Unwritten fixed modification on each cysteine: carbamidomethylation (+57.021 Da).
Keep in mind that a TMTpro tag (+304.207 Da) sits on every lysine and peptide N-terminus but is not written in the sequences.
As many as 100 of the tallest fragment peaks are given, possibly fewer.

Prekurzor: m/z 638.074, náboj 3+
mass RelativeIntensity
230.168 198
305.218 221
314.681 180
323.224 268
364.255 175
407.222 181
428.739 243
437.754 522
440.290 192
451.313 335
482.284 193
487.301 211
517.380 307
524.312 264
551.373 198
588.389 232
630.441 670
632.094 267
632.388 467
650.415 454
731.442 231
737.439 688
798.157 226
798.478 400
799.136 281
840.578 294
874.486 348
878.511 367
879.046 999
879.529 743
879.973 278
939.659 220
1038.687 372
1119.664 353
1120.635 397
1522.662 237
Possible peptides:
1. LVIPLVVHSAQK: 0.99
Modifications: only the fixed ones | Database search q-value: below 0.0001 | Taxon: Homo sapiens | Observed mass: 1911.200 Da
Interpreted peaks:
451.313,y1 +K
650.415,y3 +AQ
737.439,y4 +S
874.486,y5 +H
437.754,y5(2+)
630.441,b3 +LVI
840.578,b5 +PL
939.659,b6 +V
588.389,b8(2+) +VH
731.442,b11(2+) +SAQ
428.739,y5-H2O(2+)
632.388,prec-NH3(3+)

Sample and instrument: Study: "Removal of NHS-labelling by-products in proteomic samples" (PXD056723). Organisms in this study: Homo sapiens and Bos taurus. Recorded for this sample: strain: Expi293; material: cell line tryptic peptides; treatment: Tris quench. Digestion was done with trypsin. The mass spectrometer used was Orbitrap Ascend, with HCD as the fragmentation method.